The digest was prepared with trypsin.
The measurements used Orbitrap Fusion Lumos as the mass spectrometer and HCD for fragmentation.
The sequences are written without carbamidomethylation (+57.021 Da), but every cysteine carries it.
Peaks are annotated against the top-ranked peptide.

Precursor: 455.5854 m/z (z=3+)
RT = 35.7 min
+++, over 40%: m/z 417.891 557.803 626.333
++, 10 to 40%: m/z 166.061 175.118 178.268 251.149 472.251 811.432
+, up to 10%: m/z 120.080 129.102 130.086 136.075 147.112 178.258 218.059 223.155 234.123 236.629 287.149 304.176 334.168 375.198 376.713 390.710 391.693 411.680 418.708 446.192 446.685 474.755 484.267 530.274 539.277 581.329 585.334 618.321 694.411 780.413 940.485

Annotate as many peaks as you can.
417.891 [y10+++] | 557.803 [y9++] | 626.333 [y10++] | 472.251 [y4+] | 251.149 [b2+] | 811.432 [y7+] | 175.118 [y1+] | 780.413 [b6+] | 585.334 [y5+] | 390.710 [b6++] | 484.267 [y8++] | 223.155 [a2+] | 236.629 [y4++] | 120.080 [immonium F] | 304.176 [int. FR] | 375.198 [y3+] | 530.274 [int. FRPE]

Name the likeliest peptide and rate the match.
* IHFRPELPAER (99%)